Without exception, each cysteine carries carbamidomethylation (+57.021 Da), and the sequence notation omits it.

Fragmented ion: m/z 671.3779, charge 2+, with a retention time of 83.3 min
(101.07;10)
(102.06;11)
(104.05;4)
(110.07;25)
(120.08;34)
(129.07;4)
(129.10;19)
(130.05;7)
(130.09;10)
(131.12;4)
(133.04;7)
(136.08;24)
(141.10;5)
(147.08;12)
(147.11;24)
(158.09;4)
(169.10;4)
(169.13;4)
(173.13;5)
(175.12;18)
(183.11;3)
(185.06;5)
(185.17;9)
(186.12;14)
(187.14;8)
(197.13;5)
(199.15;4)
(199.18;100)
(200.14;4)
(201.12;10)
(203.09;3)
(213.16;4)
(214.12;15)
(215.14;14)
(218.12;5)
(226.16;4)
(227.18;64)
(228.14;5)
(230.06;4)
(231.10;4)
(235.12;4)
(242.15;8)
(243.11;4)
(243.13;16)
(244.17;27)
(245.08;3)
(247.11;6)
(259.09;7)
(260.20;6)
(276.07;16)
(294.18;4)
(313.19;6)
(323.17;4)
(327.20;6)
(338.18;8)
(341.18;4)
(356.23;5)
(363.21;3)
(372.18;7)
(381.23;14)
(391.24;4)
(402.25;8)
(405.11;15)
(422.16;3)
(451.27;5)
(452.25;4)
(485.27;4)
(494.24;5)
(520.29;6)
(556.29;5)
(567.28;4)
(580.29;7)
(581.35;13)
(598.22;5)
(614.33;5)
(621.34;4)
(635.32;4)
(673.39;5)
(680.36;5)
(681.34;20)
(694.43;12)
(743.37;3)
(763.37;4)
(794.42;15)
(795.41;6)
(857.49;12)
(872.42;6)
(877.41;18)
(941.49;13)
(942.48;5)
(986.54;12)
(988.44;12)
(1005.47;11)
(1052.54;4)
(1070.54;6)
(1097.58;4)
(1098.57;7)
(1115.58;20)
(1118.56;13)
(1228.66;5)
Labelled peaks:
102.06	E immonium
110.07	H immonium
129.10	y1-H2O
130.09	y1-NH3
136.08	Y immonium
147.11	y1
199.18	a2
226.16	y2-H2O
227.18	b2
244.17	y2
338.18	SLH internal
363.21	y3-H2O
372.18	LEE internal
381.23	y3
422.16	EEY internal
451.27	LSLH internal
485.27	b4
581.35	y5
694.43	y6
857.49	y7
986.54	y8
1097.58	y9-H2O
1115.58	y9
1228.66	y10
Proposed peptide: ILEEYLSLHPK
Probability: 99%
Chemical formula: C63H100N14O18
Cleavages seen: 9 of 10
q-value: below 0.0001
Species: Candida albicans
Measured neutral mass: 1340.741 Da
Order not fixed by the main ion series: S7-L8

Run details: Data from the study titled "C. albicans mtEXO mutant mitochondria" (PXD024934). Origin (species): Candida albicans. Conditions of this sample: material: isolated mitochondria; extract: FASP trypsin digest. Digested with trypsin. MS2 spectra: HCD, acquired on LTQ Orbitrap Elite.